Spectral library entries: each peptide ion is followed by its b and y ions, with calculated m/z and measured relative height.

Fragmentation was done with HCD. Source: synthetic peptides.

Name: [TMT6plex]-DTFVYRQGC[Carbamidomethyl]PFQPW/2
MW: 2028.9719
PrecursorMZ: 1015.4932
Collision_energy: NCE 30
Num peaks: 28
205.097 9 y1
302.150 64 y2
345.197 17 b1
430.208 2 y3
446.245 5 b2
570.306 1 b7++
593.313 6 b3
598.817 1 b8++
674.330 5 y5
678.832 7 b9++
692.382 7 b4
727.358 3 b10++
800.893 14 b11++
843.398 1 y13++
855.445 3 b5
864.922 100 b12++
913.448 6 b13++
1011.546 2 b6
1139.605 1 b7
1175.542 2 y9
1196.626 1 b8
1338.605 4 y10
1356.657 4 b9
1437.673 2 y11
1584.742 2 y12
1600.778 3 b11
1685.789 3 y13
1728.837 9 b12

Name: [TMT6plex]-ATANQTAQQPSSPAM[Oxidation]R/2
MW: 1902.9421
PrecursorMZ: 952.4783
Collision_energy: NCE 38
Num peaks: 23
175.119 59 y1
301.207 100 b1
322.154 3 y2
402.255 74 b2
473.292 58 b3
490.244 17 y4
577.276 6 y5
587.335 54 b4
664.308 2 y6
715.394 48 b5
761.361 30 y7
816.441 40 b6
887.478 43 b7
889.420 8 y8
1015.537 50 b8
1017.478 4 y9
1088.515 5 y10
1143.596 67 b9
1189.563 5 y11
1317.622 3 y12
1327.680 6 b11
1414.712 10 b12
1431.665 2 y13

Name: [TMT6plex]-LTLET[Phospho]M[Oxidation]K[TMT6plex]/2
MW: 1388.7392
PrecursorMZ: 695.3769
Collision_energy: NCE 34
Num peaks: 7
343.254 100 b1
376.276 69 y1
444.302 65 b2
523.311 41 y2
557.386 47 b3
686.429 53 b4
1047.500 4 y6

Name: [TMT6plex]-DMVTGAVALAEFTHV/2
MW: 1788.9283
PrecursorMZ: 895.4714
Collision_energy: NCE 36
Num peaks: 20
255.145 100 y2
345.197 23 b1
356.193 28 y3
476.238 27 b2
503.261 9 y4
575.306 29 b3
632.304 9 y5
676.354 16 b4
703.341 8 y6
733.375 23 b5
804.412 75 b6
816.425 4 y7
836.932 6 b14++
903.481 70 b7
974.518 89 b8
1087.602 35 b9
1158.639 20 b10
1215.637 4 y12
1287.682 26 b11
1434.750 5 b12

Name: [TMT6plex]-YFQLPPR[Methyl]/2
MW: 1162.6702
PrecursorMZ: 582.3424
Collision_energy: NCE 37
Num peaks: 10
189.135 72 y1
286.187 7 y2
383.240 46 y3
393.234 50 b1
496.324 13 y4
540.302 28 b2
624.383 10 y5
668.361 100 b3
771.451 16 y6
781.445 48 b4

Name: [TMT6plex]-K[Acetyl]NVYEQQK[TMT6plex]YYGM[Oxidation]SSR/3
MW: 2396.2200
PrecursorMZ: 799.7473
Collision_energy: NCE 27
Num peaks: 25
175.119 36 y1
262.151 14 y2
349.183 17 y3
400.276 51 b1
453.250 7 b5++
514.319 23 b2
553.240 12 y5
613.387 31 b3
618.816 9 y8++
682.845 21 y9++
716.303 16 y6
746.874 88 y10++
759.938 100 b8++
811.396 17 y11++
841.469 56 b9++
879.367 14 y7
892.927 14 y12++
905.493 37 b5
923.001 41 b10++
942.462 8 y13++
951.512 13 b11++
999.483 32 y14++
1025.029 8 b12++
1033.552 6 b6
1112.061 24 b14++

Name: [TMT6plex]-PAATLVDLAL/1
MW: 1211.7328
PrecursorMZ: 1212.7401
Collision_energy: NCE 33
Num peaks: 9
327.223 1 b1
398.260 25 b2
469.297 35 b3
570.345 53 b4
683.429 61 b5
782.497 43 b6
897.524 100 b7
1010.608 36 b8
1081.646 26 b9

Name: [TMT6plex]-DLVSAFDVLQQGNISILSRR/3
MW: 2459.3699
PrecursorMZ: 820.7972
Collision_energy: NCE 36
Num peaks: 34
175.119 23 y1
345.197 21 b1
366.230 4 y6++
418.252 3 y3
422.772 4 y7++
458.281 17 b2
479.793 1 y8++
508.304 7 y9++
531.336 1 y4
557.350 29 b3
572.333 5 y10++
636.363 8 y11++
644.382 16 b4
692.905 7 y12++
715.419 36 b5
731.452 5 y6
742.439 72 y13++
799.952 4 y14++
844.536 3 y7
862.487 12 b6
873.487 3 y15++
952.521 16 y17++
958.579 3 y8
977.514 100 b7
1002.055 13 y18++
1015.601 9 y9
1058.597 23 y19++
1076.583 40 b8
1143.659 17 y10
1189.667 19 b9
1271.718 4 y11
1317.725 5 b10
1384.802 3 y12
1445.784 1 b11

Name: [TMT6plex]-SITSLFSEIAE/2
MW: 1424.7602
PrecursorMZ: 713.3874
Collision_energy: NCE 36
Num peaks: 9
148.060 27 y1
219.098 32 y2
430.286 9 b2
531.334 13 b3
618.366 47 b4
731.450 100 b5
878.518 31 b6
965.551 25 b7
1094.593 49 b8

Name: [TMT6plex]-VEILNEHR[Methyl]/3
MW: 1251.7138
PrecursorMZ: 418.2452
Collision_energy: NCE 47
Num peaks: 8
163.600 2 y2++
189.135 30 y1
326.194 11 y2
329.239 55 b1
455.236 4 y3
458.281 100 b2
569.279 6 y4
571.365 9 b3

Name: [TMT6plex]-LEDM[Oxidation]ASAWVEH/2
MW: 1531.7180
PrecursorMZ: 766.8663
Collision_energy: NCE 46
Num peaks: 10
156.077 100 y1
285.119 10 y2
343.254 20 b1
384.188 3 y3
472.297 17 b2
587.324 67 b3
734.359 9 b4
805.396 4 b5
892.428 7 b6
963.465 4 b7